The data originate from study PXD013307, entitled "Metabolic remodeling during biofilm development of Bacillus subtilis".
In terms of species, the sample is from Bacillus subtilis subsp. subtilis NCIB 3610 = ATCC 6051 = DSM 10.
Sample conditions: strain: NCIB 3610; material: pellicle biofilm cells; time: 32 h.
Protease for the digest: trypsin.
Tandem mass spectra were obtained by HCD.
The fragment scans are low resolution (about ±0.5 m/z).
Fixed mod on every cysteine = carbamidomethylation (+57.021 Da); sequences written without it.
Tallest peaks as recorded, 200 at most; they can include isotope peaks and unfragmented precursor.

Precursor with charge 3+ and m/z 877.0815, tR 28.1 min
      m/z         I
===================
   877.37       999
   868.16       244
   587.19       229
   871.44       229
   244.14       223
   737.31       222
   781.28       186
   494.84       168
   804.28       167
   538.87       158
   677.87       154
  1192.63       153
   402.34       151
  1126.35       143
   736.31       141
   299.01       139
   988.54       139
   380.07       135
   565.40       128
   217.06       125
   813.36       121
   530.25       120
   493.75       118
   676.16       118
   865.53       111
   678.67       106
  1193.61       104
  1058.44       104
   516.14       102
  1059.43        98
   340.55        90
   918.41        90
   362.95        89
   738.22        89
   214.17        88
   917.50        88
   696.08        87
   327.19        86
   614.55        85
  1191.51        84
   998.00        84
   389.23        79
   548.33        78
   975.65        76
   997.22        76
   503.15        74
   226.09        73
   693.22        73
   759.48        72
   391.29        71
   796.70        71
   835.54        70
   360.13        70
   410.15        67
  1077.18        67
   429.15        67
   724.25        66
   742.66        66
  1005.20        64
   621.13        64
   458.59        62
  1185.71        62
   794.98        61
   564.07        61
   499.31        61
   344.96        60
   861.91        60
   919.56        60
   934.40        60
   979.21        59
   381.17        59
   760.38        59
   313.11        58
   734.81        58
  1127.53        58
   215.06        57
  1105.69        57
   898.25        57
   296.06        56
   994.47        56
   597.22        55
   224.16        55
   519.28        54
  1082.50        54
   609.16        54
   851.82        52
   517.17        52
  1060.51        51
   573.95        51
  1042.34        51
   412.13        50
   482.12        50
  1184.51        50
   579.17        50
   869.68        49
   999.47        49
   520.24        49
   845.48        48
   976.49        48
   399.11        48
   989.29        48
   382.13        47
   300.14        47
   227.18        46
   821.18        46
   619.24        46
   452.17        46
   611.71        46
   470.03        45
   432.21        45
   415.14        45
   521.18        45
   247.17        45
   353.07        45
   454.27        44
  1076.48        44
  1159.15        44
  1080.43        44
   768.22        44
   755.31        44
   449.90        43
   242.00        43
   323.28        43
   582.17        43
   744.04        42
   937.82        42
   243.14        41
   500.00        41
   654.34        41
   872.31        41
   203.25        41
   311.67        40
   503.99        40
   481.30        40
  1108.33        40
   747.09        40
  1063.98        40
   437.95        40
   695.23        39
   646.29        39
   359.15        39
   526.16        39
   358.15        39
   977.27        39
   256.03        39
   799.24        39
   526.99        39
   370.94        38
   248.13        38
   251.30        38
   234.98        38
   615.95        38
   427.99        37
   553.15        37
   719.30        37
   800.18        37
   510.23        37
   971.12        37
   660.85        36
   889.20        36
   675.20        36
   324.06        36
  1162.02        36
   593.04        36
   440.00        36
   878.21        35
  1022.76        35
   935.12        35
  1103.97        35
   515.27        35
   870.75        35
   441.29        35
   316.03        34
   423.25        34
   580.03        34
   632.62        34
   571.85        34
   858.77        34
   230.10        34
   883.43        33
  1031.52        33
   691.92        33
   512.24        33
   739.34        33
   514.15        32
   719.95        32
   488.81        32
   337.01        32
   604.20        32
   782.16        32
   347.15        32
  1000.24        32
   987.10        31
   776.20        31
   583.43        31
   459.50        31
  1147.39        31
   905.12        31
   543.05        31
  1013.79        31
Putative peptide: QLEGHQQLAAYYTEESGHASANPK
Certainty: 0.99
Modifications: none
Chemical formula: C113H169N33O40
Monoisotopic mass: 2628.2205 Da
Mass error: +0.8 ppm
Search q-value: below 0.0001
Protein match: Polyketide synthase PksN (pksN, O31782)
Residues: 907-930
Organism: Bacillus subtilis
Peak labels: a2 214.17, b2 242.00, y2 244.14, y3 358.15, y4 429.15, b9++ 503.15, y5 516.14, b10++ 538.87, y6 587.19, y12++ 614.55, b6 693.22, y13++ 696.08, y7 724.25, y8 781.28, y8 M+1 782.16, y15++ 813.36, y9 868.16, b8 934.40, y10 997.22, b10 1076.48, y11 1126.35, y11 M+1 1127.53